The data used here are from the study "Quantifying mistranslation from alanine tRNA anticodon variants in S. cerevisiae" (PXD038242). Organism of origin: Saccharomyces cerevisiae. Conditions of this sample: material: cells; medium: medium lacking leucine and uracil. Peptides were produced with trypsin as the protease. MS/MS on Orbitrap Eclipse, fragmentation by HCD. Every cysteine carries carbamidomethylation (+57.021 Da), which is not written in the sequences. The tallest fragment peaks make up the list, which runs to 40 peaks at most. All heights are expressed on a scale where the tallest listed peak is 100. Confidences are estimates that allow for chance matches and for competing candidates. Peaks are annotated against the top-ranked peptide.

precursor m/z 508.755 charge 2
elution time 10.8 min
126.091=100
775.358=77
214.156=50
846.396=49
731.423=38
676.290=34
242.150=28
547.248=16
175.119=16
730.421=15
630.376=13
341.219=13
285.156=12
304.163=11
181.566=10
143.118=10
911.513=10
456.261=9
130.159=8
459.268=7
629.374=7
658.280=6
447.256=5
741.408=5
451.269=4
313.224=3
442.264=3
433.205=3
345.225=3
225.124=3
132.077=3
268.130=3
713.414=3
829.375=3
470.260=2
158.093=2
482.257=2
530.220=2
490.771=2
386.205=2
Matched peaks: {"immonium K(ac)-NH3": 126.091, "a1": 143.118, "y1-NH3": 158.093, "y1": 175.119, "a2": 214.156, "b2-NH3": 225.124, "b2": 242.150, "y2": 304.163, "a3": 313.224, "b3": 341.219, "y3": 433.205, "a4": 442.264, "b4": 470.260, "y4-NH3": 530.220, "y4": 547.248, "y5-H2O": 658.280, "y5": 676.290, "y6": 775.358, "y7-NH3": 829.375, "y7": 846.396}
Candidate: K[+42.0106]AVENEER
Match confidence: 0.95
Molecular formula: C41H69N13O17
Calculated mass: 1015.4934 Da
Bonds covered: 7 of 7
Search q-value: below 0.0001
From protein: Vacuolar-sorting protein BRO1 (BRO1, P48582)
Residues: 811-818
Order taken from the database: none